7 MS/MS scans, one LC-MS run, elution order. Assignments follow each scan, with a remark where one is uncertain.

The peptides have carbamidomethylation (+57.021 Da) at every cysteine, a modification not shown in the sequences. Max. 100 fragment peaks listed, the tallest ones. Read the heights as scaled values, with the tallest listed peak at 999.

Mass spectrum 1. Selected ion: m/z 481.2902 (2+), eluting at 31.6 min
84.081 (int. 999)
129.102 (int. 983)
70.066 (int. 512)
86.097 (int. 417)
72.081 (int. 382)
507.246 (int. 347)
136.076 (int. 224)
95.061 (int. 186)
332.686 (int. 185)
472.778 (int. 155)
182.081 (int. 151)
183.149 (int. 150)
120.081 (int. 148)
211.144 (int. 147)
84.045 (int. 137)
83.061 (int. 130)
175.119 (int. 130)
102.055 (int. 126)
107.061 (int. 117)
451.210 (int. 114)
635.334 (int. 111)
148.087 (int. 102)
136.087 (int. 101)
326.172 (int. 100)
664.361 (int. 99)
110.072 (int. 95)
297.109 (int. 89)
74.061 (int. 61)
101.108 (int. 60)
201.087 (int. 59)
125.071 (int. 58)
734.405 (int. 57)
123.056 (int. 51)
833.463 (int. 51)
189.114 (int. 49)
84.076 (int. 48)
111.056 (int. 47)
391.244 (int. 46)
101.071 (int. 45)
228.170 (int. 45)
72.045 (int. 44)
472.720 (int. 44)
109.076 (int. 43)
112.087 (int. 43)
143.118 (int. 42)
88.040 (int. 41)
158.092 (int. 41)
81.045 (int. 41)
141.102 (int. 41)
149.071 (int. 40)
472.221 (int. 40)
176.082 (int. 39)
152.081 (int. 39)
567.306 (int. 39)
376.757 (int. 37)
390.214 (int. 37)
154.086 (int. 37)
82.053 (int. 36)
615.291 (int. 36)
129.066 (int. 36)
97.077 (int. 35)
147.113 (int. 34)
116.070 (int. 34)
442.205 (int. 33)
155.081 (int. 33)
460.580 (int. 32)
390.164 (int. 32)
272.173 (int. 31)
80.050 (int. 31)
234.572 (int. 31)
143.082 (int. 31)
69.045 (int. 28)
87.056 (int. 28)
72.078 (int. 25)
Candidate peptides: {"KVVKN[+0.9840]TSGK": 0.35, "KVVILM[+15.9949]DK": 0.10}
Neutral mass: 960.566 Da
Labelled peaks for the leading candidate: imm. V (72.081); imm. T (74.061); imm. K-NH3 (84.081); a1 (101.108); y1-H2O (129.102); y1 (147.113); b2-NH3 (211.144); b2 (228.170); prec-NH3^2 (472.778); y5 (507.246); y6 (635.334); y7 (734.405); y8 (833.463)

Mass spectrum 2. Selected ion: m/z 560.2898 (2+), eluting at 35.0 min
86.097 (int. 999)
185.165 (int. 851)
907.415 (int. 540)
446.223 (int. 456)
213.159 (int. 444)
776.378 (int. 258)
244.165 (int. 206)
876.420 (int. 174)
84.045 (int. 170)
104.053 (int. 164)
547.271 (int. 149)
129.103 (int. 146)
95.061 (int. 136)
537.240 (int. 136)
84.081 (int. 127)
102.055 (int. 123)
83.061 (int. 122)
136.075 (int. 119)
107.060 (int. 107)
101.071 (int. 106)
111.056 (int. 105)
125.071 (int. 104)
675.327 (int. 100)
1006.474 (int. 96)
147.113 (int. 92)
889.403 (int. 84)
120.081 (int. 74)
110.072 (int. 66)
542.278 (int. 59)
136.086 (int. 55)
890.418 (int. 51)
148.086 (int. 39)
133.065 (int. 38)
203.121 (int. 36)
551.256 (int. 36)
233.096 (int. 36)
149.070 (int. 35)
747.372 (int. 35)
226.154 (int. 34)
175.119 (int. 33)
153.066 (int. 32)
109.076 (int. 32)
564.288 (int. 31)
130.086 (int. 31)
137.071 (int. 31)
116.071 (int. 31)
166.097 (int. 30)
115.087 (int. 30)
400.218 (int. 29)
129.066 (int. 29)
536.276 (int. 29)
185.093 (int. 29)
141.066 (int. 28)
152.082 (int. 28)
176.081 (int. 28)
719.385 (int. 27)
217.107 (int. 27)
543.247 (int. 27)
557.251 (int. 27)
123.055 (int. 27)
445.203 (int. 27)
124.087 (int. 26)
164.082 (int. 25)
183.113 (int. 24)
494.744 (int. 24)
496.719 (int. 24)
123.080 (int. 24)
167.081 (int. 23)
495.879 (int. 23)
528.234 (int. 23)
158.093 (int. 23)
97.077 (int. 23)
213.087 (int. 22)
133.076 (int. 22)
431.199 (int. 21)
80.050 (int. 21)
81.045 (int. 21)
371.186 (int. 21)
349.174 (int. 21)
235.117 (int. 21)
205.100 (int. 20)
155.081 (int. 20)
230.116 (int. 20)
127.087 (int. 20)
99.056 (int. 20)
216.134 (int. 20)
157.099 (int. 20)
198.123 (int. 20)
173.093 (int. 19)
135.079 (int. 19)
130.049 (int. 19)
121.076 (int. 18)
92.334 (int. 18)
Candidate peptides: {"IVMTQTPS[+27.9949]SK": 0.75, "IVMTQTPSS[+27.9949]K": 0.15}
Neutral mass: 1118.565 Da
Labelled peaks for the leading candidate: imm. Q-NH3 (84.045); imm. K-NH3 (84.081); imm. L/I (86.097); imm. Q (101.071); imm. M (104.053); y1-H2O (129.103); y1-NH3 (130.086); y1 (147.113); internal PS[+27.9949]-CO (185.093); a2 (185.165); internal MT-CO (205.100); internal PS[+27.9949] (213.087); b2 (213.159); y2-H2O (216.134); internal MT (233.096); y3 (349.174); y8-H2O^2 (445.203); y4 (446.223); y9-H2O^2 (494.744); y5 (547.271); y6 (675.327); y7 (776.378); y8-H2O (889.403); y8 (907.415); y9 (1006.474)

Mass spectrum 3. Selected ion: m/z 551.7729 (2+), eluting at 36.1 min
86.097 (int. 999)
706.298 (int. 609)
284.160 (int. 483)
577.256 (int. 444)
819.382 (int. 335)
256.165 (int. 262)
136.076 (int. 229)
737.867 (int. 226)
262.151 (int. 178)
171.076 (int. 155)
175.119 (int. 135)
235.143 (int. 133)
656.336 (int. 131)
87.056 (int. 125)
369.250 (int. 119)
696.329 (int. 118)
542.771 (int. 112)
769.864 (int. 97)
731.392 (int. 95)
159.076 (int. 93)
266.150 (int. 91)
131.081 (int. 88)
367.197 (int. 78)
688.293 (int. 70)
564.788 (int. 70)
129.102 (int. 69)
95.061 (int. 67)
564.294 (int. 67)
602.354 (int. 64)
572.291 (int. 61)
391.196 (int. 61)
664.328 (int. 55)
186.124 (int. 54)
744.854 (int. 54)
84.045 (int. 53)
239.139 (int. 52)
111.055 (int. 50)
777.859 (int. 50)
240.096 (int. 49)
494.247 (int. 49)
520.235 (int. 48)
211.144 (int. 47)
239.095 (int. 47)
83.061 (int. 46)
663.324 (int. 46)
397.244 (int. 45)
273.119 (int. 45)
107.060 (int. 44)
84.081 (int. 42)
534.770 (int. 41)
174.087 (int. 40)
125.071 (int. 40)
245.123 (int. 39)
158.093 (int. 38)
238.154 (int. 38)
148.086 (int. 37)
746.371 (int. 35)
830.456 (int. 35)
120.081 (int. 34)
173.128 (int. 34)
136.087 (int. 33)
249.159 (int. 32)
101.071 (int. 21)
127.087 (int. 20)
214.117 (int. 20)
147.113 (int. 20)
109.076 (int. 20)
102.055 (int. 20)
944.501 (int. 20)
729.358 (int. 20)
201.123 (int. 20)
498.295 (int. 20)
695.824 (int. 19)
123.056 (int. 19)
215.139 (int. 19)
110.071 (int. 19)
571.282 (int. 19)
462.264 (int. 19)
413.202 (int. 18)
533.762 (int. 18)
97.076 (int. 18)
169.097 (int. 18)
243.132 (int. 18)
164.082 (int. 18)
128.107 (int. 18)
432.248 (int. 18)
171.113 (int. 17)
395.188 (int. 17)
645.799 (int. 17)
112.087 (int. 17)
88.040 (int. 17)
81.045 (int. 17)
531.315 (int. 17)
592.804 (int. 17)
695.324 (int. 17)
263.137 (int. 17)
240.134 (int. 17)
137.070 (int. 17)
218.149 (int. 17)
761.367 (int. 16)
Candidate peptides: {"[+42.0106]-QLLEGEESR": 0.90}
Mods: acetylation on the N-terminus; Bonds covered: 8 of 8; Neutral mass: 1101.531 Da
Labelled peaks: imm. E-H2O (84.045); imm. L/I (86.097); imm. Q (101.071); imm. E (102.055); imm. R-NH3 (112.087); y1-NH3 (158.093); b1 (171.076); y1 (175.119); internal LE-CO (215.139); internal LE (243.132); y2-NH3 (245.123); a2 (256.165); y2 (262.151); b2-H2O (266.150); b2 (284.160); a3 (369.250); y3 (391.196); b3 (397.244); y4 (520.235); prec-H2O^2 (542.771); y5 (577.256); y6-H2O (688.293); b6-NH3 (695.324); y6 (706.298); y7 (819.382)

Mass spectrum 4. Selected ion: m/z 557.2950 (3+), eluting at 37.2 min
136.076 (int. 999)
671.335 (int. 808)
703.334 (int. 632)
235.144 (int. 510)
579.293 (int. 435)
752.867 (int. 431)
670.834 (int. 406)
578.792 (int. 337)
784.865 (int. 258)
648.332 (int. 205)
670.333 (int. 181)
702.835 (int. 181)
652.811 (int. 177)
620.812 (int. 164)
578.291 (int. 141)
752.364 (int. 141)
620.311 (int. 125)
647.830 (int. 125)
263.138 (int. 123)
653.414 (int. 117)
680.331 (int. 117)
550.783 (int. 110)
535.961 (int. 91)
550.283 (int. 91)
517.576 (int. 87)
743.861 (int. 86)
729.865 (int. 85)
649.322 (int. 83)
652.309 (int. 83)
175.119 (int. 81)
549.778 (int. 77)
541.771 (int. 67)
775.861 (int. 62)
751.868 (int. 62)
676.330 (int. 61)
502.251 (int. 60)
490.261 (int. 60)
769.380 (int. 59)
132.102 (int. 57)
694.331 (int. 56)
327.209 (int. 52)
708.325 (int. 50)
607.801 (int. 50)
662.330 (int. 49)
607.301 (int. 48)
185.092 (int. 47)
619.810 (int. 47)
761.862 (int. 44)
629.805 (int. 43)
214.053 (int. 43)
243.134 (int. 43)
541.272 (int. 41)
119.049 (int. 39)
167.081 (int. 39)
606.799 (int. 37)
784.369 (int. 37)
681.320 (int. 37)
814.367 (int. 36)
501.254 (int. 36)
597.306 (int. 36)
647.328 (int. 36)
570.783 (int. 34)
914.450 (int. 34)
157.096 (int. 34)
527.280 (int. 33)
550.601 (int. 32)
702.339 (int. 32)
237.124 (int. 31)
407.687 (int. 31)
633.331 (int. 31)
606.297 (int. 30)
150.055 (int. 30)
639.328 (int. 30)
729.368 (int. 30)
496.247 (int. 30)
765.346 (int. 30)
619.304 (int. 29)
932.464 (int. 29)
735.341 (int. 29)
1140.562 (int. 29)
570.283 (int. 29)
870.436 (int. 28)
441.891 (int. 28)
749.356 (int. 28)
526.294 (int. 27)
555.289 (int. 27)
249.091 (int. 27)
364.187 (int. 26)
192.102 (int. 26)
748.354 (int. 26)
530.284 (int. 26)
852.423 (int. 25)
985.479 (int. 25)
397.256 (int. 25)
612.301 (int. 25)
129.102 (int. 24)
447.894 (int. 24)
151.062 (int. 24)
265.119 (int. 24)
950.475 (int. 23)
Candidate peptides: unknown
Neutral mass: 1668.863 Da

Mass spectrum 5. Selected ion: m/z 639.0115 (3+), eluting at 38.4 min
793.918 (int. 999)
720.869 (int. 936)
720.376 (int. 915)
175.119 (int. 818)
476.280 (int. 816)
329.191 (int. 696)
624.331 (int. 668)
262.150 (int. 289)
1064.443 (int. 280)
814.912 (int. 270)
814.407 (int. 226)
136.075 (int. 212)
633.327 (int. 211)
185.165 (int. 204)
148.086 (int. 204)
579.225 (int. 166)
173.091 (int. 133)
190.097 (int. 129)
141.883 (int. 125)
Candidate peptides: {"TARPPLREQQFN[+0.9840]STIR": 0.80}
Neutral mass: 1914.013 Da
Labelled peaks: b2 (173.091); y1 (175.119); b5^2 (262.150); b3 (329.191); y4 (476.280); prec-NH3^3 (633.327); b12^2 (720.376); y13^2 (793.918); b14^2 (814.407); b14^2 isotope (814.912)

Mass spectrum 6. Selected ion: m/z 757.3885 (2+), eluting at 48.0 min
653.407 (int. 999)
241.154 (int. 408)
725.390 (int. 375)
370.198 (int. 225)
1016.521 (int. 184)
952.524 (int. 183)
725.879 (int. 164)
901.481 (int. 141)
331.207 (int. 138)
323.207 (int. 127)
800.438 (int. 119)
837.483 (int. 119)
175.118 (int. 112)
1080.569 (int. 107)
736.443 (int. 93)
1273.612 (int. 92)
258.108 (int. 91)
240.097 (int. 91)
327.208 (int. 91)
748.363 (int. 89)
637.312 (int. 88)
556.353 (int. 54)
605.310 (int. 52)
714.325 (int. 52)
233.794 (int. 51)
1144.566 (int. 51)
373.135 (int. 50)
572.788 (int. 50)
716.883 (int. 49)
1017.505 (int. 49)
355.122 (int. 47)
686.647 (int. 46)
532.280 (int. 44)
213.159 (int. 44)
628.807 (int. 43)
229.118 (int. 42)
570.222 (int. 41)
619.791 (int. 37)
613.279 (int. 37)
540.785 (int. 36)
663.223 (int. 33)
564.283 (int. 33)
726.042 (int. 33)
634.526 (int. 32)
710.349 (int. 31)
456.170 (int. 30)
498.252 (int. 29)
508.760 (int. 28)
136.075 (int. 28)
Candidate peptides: {"[+27.9949]-IVEQDTM[+15.9949]PPKGVR": 0.85}
Mods: formylation on the N-terminus and oxidation on M7; Bonds covered: 9 of 12; Neutral mass: 1512.762 Da
Labelled peaks: y1 (175.118); a2 (213.159); internal VE (229.118); internal EQ-H2O (240.097); b2 (241.154); internal EQ (258.108); internal PPK (323.207); y6^2 (327.208); y3 (331.207); internal EQD-H2O (355.122); b3 (370.198); internal EQD (373.135); b4 (498.252); y9^2 (508.760); y5 (556.353); y10-NH3^2 (564.283); y10^2 (572.788); y11-CH4SO^2 (605.310); b5 (613.279); y11-NH3^2 (628.807); y11^2 (637.312); y6 (653.407); b6 (714.325); y7-CH4SO (736.443); y7 (800.438); y8 (901.481); y9 (1016.521); y10-CH4SO (1080.569); y10 (1144.566); y11 (1273.612)

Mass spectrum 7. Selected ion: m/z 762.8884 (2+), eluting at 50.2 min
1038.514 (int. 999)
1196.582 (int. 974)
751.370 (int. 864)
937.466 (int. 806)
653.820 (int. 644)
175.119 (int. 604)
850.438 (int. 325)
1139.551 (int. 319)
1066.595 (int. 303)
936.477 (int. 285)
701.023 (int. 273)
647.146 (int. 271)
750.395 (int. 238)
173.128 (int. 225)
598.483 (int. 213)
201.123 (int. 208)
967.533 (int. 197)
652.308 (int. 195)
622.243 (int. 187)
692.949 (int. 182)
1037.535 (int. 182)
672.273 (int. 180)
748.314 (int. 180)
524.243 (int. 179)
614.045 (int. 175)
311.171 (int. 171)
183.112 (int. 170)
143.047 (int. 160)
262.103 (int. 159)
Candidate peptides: {"VTQGTTSVVQSFN[+0.9840]R": 0.98}
Mods: deamidation on N13; Bonds covered: 10 of 13; Neutral mass: 1523.762 Da
Labelled peaks: a2 (173.128); y1 (175.119); b2-H2O (183.112); b2 (201.123); b3-H2O (311.171); y4 (524.243); y5 (652.308); y12-H2O^2 (653.820); y6 (751.370); y7 (850.438); y8 (937.466); y9 (1038.514); y10 (1139.551); y11 (1196.582)

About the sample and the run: Organisms in this study: Homo sapiens and Mus musculus. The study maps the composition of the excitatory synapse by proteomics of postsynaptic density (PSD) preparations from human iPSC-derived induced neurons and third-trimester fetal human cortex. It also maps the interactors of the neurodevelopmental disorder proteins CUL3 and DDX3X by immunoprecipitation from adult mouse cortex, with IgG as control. The sample: material: cortex; genotype: wild type; treatment: immunoprecipitation with anti-DDX3X; time: adult; extract: immunoprecipitate. Digestion protease: trypsin. Acquisition details: instrument Q Exactive, fragmentation HCD.